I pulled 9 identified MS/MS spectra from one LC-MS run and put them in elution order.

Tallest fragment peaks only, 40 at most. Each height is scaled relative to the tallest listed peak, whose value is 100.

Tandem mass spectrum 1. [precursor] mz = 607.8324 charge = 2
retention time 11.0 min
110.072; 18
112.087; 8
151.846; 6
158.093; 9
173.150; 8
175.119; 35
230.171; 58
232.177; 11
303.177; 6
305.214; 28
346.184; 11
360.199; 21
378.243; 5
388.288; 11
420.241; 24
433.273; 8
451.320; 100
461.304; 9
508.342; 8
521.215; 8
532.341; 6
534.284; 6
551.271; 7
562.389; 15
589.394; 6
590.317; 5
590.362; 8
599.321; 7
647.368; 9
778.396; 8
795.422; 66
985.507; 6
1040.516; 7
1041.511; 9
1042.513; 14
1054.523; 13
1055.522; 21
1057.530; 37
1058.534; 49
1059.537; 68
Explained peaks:
m/z 110.072: immonium H
m/z 112.087: immonium R-NH3
m/z 158.093: y1-NH3
m/z 175.119: y1
m/z 305.214: whole tag
m/z 360.199: y3
m/z 433.273: b1
m/z 532.341: b2
m/z 599.321: p-NH3^2+
Suggested sequence: (+304.21)-QVHADNAR (strong)
Molecular formula: C44[13C]7H84N16[15N]2O16
Precursor mass error: +1.2 ppm
Measured neutral mass: 1213.650 Da
Order not fixed by the main ion series: H3-D5, N6-A7

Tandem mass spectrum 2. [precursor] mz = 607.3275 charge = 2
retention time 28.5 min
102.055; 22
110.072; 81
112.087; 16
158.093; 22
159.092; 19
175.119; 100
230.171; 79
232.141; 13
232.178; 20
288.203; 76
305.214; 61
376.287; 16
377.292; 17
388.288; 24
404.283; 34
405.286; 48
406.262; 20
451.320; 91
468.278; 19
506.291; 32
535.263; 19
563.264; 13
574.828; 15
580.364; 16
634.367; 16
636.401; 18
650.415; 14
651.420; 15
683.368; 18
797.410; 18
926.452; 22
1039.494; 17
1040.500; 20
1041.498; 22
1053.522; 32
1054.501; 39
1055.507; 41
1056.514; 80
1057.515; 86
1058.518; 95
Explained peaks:
m/z 102.055: immonium E
m/z 112.087: immonium R-NH3
m/z 158.093: y1-NH3
m/z 175.119: y1
m/z 288.203: y2
m/z 305.214: whole tag
m/z 468.278: b1
m/z 683.368: b3
m/z 797.410: b4
m/z 926.452: b5
Suggested sequence: (+304.21)-YSQNEIR (very strong)
Molecular formula: C46[13C]7H85N13[15N]2O17
Precursor mass error: -1.6 ppm
Measured neutral mass: 1212.640 Da
Order not fixed by the main ion series: S2-Q3

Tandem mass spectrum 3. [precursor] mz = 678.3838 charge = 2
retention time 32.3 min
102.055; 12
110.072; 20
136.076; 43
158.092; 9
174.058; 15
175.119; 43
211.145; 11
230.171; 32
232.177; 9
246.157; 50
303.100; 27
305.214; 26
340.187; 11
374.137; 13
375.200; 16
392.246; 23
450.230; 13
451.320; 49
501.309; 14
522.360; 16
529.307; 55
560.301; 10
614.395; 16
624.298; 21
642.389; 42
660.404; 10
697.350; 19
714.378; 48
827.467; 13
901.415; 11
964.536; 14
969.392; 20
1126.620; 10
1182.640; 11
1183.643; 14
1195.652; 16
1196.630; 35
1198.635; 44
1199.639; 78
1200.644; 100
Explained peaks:
m/z 102.055: immonium E
m/z 110.072: immonium H
m/z 158.092: y1-NH3
m/z 175.119: y1
m/z 246.157: y2
m/z 305.214: whole tag
m/z 340.187: int(PLE)
m/z 375.200: y3
m/z 392.246: b1
m/z 501.309: a2
m/z 529.307: b2
m/z 614.395: a3
m/z 642.389: b3
m/z 697.350: y6-NH3
m/z 714.378: y6
m/z 827.467: y7
Suggested sequence: (+304.21)-SHIPLEEAR (very strong)
Molecular formula: C53[13C]7H99N15[15N]2O18
Precursor mass error: +0.1 ppm
Measured neutral mass: 1354.753 Da
Order not fixed by the main ion series: P4-E6

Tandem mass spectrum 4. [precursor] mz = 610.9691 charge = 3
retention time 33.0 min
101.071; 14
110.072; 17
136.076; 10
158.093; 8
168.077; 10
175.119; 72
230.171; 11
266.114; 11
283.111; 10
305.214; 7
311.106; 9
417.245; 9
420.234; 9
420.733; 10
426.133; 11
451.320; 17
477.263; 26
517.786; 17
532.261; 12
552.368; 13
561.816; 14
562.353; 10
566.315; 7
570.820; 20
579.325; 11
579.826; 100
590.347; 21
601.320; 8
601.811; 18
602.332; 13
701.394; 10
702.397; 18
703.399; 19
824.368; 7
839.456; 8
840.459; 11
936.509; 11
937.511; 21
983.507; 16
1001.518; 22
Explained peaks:
m/z 101.071: immonium Q
m/z 110.072: immonium H
m/z 136.076: immonium Y
m/z 158.093: y1-NH3
m/z 175.119: y1
m/z 305.214: whole tag
m/z 477.263: b2
m/z 532.261: y4
m/z 562.353: a3
m/z 590.347: b3
m/z 824.368: y6
Suggested sequence: (+304.21)-DGIQSTTYEHGYR (very strong)
Molecular formula: C73[13C]7H120N20[15N]2O27
Precursor mass error: -0.8 ppm
Measured neutral mass: 1829.885 Da
Order not fixed by the main ion series: D1-G2, Q4-T7, Y8-E9, H10-Y12

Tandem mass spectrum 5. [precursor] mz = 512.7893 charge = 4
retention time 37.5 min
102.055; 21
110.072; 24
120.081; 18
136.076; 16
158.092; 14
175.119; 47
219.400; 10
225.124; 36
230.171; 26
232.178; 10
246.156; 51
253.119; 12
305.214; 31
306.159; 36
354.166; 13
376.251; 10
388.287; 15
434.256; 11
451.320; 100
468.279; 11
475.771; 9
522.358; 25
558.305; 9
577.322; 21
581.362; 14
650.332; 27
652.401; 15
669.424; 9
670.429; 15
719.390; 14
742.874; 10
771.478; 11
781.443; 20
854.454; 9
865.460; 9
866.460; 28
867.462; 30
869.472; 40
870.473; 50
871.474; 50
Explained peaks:
m/z 102.055: immonium E
m/z 305.214: whole tag
m/z 451.320: y1
m/z 577.322: b5^2+
m/z 742.874: b8^2+
Suggested sequence: (+304.21)-K(+304.21)EGDDSEDLK(+304.21) (strong)
Molecular formula: C69[13C]21H149N15[15N]6O31
Precursor mass error: +1.3 ppm
Measured neutral mass: 2047.128 Da
Order not fixed by the main ion series: K1-D5, S6-D8

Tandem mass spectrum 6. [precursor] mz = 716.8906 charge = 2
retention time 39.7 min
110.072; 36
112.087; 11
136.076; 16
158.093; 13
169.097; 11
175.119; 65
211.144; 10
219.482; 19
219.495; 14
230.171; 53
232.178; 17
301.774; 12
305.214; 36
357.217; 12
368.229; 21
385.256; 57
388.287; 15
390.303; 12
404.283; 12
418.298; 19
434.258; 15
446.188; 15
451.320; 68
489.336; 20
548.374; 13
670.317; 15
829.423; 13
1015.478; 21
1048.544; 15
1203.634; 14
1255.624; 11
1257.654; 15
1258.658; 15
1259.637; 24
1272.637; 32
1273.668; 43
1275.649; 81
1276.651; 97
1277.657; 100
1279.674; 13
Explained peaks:
m/z 112.087: immonium R-NH3
m/z 158.093: y1-NH3
m/z 175.119: y1
m/z 305.214: whole tag
m/z 368.229: y3-NH3
m/z 385.256: y3
m/z 390.303: a1
m/z 418.298: b1
m/z 829.423: y7
m/z 1015.478: y9
m/z 1258.658: b9
Suggested sequence: (+304.21)-LGENSNEPLR (strong)
Molecular formula: C54[13C]7H102N16[15N]2O21
Precursor mass error: +1.7 ppm
Measured neutral mass: 1431.767 Da
Order not fixed by the main ion series: G2-E3, N4-E7, P8-L9

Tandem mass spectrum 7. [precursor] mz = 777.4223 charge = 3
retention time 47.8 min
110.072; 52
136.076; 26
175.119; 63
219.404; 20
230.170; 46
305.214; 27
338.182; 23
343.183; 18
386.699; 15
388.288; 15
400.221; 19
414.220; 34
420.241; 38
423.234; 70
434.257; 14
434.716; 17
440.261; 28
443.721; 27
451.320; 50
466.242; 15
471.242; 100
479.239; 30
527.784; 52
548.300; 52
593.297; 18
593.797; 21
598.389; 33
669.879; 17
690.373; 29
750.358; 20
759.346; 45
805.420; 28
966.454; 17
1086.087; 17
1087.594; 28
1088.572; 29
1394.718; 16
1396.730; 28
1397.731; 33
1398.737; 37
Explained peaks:
m/z 136.076: immonium Y
m/z 175.119: y1
m/z 305.214: whole tag
m/z 420.241: b1
m/z 466.242: y3
m/z 548.300: b3
m/z 805.420: y6
Suggested sequence: (+304.21)-DGAVTDEK(+304.21)TPLEYQR (strong)
Molecular formula: C89[13C]14H166N22[15N]4O34
Precursor mass error: +1.7 ppm
Measured neutral mass: 2329.245 Da
Order not fixed by the main ion series: G2-A3, V4-T9, P10-E12, Y13-Q14

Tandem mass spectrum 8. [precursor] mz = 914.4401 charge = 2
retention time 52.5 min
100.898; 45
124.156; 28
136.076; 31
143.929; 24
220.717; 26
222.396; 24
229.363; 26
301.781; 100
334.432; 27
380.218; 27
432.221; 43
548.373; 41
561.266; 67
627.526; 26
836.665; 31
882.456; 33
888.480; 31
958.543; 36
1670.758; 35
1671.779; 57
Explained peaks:
m/z 136.076: immonium Y
m/z 432.221: y3
m/z 561.266: y4
m/z 888.480: b5
Suggested sequence: (+304.21)-SGIYYYTDEQER (strong)
Molecular formula: C75[13C]7H119N17[15N]2O28
Precursor mass error: +0.5 ppm
Measured neutral mass: 1826.866 Da
Order not fixed by the main ion series: S1-Y5, Y6-D8, Q10-R12

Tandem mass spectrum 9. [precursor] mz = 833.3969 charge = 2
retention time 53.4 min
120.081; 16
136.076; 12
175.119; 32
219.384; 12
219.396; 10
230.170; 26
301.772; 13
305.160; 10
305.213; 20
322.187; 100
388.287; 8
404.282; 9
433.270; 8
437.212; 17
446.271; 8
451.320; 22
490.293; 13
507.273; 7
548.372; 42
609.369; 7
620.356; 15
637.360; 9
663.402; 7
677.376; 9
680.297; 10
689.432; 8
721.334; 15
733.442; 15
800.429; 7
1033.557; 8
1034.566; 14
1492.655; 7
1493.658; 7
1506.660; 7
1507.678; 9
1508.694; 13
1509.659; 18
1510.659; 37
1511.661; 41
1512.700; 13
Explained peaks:
m/z 120.081: immonium F
m/z 136.076: immonium Y
m/z 175.119: y1
m/z 305.160: y2-NH3
m/z 305.213: whole tag
m/z 322.187: y2
m/z 437.212: y3
m/z 490.293: b2
m/z 609.369: a3
m/z 637.360: b3
m/z 680.297: y5
m/z 800.429: b4
Suggested sequence: (+304.21)-GQFYGEQDDFR (very strong)
Molecular formula: C68[13C]7H105N17[15N]2O24
Precursor mass error: +2.2 ppm
Measured neutral mass: 1664.779 Da
Order not fixed by the main ion series: G1-Q2, G5-E6, Q7-D8

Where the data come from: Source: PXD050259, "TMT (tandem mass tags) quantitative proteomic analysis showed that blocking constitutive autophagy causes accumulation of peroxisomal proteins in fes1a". Origin (species): Arabidopsis thaliana. The study asks how autophagy contributes to acquired thermotolerance in Arabidopsis lacking the HSP70 co-chaperone FES1a. atg7 and atg7 fes1a seedlings were heat-acclimated, exposed to lethal heat stress and allowed to recover for 24 h, with unstressed seedlings as controls, in three biological replicates. Proteomes were compared by TMT quantitative proteomics. Conditions of this sample: material: seedlings; medium: MS solid medium. Digestion enzyme: trypsin. Tandem mass spectra were obtained on Q Exactive HF by means of HCD fragmentation.